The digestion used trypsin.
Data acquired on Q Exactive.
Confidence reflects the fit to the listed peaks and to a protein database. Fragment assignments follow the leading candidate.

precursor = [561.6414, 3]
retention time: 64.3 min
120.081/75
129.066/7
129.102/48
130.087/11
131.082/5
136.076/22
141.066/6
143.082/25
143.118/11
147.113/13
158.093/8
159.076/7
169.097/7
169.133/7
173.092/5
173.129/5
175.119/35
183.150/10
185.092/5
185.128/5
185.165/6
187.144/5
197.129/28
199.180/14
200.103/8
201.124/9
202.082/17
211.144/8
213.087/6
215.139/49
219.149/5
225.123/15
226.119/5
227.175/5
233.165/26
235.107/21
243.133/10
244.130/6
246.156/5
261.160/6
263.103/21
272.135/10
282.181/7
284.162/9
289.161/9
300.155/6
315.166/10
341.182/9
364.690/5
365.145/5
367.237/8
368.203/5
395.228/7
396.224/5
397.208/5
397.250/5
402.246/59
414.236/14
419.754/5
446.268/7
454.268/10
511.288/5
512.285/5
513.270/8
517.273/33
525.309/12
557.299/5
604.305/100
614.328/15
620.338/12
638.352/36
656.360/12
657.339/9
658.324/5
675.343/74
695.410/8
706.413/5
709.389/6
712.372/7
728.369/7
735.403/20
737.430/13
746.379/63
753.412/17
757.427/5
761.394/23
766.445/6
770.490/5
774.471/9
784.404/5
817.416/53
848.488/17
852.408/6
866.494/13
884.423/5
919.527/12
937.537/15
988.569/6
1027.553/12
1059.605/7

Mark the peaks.
175.119 (y1), 289.161 (y2), 402.246 (y3), 517.273 (y4), 604.305 (y5), 675.343 (y6), 746.379 (y7), 817.416 (y8), 1027.553 (y10), 243.133 (b2), 300.155 (b3), 656.360 (b6), 753.412 (b7), 866.494 (b8), 937.537 (b9), 158.093 (y1-17), 272.135 (y2-17), 728.369 (y7-18), 364.690 (y7-18^2+), 225.123 (b2-18), 395.228 (b4-18), 638.352 (b6-18), 735.403 (b7-18), 368.203 (b7-18^2+), 848.488 (b8-18), 919.527 (b9-18), 215.139 (a2), 131.082 (internal AS-28), 141.066 (internal AS-18), 143.082 (internal AA), 159.076 (internal AS), 183.150 (internal PL-28), 185.092 (internal DP-28), 185.128 (internal LA), 211.144 (internal PL), 213.087 (internal DP), 244.130 (internal KD), 282.181 (internal PLA), 341.182 (internal KDP), 397.208 (internal DPLA), 414.236 (internal GLKD), 454.268 (internal LKDP), 511.288 (internal PLAAAS)

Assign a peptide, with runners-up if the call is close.
- ELGLKDPLAAASDLNR, confident, 99%

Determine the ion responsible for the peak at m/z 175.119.
The peak at m/z 175.119 is y1: the last residue (R), charge 1+.

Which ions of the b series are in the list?
b2, b3, b6, b7, b8 and b9.

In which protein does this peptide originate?
Lipoprotein releasing system, transmembrane protein, LolC/E family (MXAN_4730, Q1D381), residues 344 to 359.

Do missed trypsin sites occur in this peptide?
1 missed, following K5.